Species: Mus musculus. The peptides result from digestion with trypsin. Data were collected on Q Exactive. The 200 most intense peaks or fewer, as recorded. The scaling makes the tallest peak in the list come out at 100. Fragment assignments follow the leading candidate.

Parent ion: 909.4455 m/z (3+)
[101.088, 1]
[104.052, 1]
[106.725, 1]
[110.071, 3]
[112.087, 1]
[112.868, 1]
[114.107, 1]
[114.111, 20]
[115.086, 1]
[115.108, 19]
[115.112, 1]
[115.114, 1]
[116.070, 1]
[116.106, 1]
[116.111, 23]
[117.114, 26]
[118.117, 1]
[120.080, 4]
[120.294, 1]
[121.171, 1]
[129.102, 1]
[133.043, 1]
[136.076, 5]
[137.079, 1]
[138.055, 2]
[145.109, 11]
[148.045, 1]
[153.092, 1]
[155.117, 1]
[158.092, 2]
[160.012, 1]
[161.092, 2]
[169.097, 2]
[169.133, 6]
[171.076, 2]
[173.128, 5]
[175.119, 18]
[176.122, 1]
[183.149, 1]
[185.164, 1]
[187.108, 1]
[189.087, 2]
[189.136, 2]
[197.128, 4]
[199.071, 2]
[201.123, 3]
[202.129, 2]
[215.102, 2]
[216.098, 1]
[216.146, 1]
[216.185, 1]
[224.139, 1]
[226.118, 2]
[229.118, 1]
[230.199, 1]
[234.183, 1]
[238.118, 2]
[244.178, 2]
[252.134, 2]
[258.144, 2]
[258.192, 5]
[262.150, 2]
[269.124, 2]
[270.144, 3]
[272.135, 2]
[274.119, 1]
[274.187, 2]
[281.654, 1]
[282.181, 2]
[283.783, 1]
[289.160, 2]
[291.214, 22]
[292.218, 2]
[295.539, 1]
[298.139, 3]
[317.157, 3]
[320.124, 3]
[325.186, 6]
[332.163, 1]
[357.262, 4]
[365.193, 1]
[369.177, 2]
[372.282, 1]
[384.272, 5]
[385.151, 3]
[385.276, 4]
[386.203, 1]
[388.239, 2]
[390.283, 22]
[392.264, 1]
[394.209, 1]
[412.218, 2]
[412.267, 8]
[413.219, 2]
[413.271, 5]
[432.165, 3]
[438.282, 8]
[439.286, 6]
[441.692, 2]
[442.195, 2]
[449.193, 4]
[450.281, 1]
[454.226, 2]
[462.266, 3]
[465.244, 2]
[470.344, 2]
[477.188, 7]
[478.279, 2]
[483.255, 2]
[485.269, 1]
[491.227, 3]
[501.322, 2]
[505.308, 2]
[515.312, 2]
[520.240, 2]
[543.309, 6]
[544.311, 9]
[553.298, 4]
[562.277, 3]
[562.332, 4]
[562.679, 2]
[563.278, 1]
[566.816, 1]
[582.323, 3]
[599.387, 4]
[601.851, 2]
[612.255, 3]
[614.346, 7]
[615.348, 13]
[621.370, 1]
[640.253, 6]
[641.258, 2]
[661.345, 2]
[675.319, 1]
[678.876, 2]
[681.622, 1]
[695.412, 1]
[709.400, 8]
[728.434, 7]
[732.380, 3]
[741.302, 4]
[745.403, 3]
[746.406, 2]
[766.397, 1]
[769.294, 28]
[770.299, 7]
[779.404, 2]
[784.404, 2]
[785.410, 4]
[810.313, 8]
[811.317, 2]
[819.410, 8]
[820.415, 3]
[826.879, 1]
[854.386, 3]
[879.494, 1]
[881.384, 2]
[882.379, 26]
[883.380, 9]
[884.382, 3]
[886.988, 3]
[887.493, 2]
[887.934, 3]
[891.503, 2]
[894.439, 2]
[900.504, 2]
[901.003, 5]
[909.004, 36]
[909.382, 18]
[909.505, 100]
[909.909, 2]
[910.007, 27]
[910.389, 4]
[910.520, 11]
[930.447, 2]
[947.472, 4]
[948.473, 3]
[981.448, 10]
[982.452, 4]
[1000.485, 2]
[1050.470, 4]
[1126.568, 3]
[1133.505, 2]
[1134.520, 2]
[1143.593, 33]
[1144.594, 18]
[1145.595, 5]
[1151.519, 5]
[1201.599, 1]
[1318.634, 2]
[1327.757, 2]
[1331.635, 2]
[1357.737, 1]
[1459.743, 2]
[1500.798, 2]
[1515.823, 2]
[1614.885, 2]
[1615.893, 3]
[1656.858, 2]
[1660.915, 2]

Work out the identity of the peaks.
y1 +R = 175.12, y2 +N = 289.16, y3 +C[+57.0215] = 449.19, y4 +L = 562.28, y5 +V = 661.35, y6 +A = 732.38, y7 +S = 819.41, y8 +Q = 947.47, y10 +PV = 1143.59, y14++ = 779.40, b1 +[+144.1021]-G = 202.13, b2 +N[+0.9840] = 317.16, b3 +C[+57.0215] = 477.19, b4 +Y = 640.25, b5 +E = 769.29, b6 +L = 882.38, b7 +V = 981.45, y1-NH3 = 158.09, y2-NH3 = 272.14, y3-NH3 = 432.17, y8-NH3 = 930.45, y10-NH3 = 1126.57, b8-H2O = 1050.47, b9-H2O = 1151.52, a4 = 612.26, a5 = 741.30, a6 = 854.39, int. SAV = 258.14, int. PVQ = 325.19, int. VQSA = 386.20, int. PVQS = 412.22, int. PVQSA = 483.26, int. PVQSAV = 582.32, immonium R-NH3 = 112.09, immonium C(cam) = 133.04, immonium Y = 136.08, intact tag = 145.11, reporter = 114.11, reporter = 114.11, reporter = 115.11, reporter = 115.11, reporter = 115.11, reporter = 116.11, reporter = 116.11, reporter = 117.11, reporter isotope = 118.12, immonium Y isotope = 137.08, y1 isotope = 176.12, y4 isotope = 563.28, b4 isotope = 641.26, b5 isotope = 770.30, y7 isotope = 820.42, b6 isotope = 883.38, b6 2nd isotope = 884.38, y8 isotope = 948.47, b7 isotope = 982.45, y10 isotope = 1144.59, y10 2nd isotope = 1145.60

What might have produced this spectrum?
* [+144.1021]-GN[+0.9840]C[+57.0215]YELVSTVDTVPVQSAVLC[+57.0215]NR [98%]

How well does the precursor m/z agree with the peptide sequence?
Compared with the calculated m/z (909.4464), the error amounts to -1.0 ppm.

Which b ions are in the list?
b1, b2, b3, b4, b5, b6 and b7.

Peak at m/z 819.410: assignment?
At m/z 819.410 the ion is y7, which denotes the last 7 residues (SAVLCNR), charge 1+.

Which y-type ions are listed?
y1, y2, y3, y4, y5, y6, y7, y8, y10 and y14.